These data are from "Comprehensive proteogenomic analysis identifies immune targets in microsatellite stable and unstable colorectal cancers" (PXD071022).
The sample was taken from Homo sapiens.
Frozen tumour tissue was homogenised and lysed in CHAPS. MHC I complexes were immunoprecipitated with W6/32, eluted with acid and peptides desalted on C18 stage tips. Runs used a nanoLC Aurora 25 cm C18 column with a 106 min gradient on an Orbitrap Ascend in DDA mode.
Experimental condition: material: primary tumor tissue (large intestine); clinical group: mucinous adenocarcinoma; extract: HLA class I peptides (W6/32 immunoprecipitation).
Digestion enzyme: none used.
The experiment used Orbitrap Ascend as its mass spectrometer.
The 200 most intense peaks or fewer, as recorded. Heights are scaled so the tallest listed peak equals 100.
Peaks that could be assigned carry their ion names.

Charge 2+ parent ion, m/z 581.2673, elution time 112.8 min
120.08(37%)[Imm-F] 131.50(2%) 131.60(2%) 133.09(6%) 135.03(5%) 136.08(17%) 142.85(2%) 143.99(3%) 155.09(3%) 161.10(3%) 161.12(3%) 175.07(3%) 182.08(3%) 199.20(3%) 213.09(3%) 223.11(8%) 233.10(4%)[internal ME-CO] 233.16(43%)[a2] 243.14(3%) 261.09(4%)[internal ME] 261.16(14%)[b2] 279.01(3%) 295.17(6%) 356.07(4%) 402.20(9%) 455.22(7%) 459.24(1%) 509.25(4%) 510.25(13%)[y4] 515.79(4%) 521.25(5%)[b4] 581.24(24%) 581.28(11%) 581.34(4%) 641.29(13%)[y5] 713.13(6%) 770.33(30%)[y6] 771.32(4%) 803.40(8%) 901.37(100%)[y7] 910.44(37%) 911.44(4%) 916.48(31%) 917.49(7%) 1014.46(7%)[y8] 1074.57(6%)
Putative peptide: FLMEMGFRM (99%)
Modifications: none
Theoretical neutral mass: 1160.5181 Da
Backbone bonds with an ion: 5 of 8
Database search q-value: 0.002